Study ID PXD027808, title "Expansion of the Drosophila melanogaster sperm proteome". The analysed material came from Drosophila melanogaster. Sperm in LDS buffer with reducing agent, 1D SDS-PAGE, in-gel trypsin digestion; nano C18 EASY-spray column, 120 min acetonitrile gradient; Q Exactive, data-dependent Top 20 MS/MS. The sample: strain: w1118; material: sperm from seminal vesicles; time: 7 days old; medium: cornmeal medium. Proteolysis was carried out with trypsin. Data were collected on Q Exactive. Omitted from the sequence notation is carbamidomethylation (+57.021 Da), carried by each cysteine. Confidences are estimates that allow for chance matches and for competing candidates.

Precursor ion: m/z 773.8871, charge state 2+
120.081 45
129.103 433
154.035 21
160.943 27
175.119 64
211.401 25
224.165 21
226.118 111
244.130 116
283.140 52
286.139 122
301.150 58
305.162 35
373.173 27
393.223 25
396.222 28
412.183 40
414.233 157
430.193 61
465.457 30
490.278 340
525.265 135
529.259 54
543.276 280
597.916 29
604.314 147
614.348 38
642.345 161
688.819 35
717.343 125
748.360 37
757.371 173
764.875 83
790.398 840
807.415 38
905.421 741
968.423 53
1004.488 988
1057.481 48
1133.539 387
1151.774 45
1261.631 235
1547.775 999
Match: IGDKEVDWNPAFR
Est. probability: 0.99
Modifications: none
Formula: C70H103N19O21
Theoretical neutral mass: 1545.7576 Da
Cleavages seen: 10 of 12
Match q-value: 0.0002
Observed mass: 1545.760 Da
Fragment assignments: 175.119 y1 | 393.223 y3 | 490.278 y4 | 604.314 y5 | 790.398 y6 | 905.421 y7 | 1004.488 y8 | 1133.539 y9 | 1261.631 y10 | 717.343 y12^2+ | 286.139 b3 | 414.233 b4 | 543.276 b5 | 642.345 b6 | 757.371 b7 | 1057.481 b9 | 305.162 y2-NH3 | 396.222 b4-H2O | 525.265 b5-H2O | 614.348 a6 | 764.875 p-H2O^2+ | 244.130 DK internal | 283.140 NPA internal | 301.150 GDK internal | 373.173 DKE internal | 430.193 GDKE internal | 120.081 imm(F)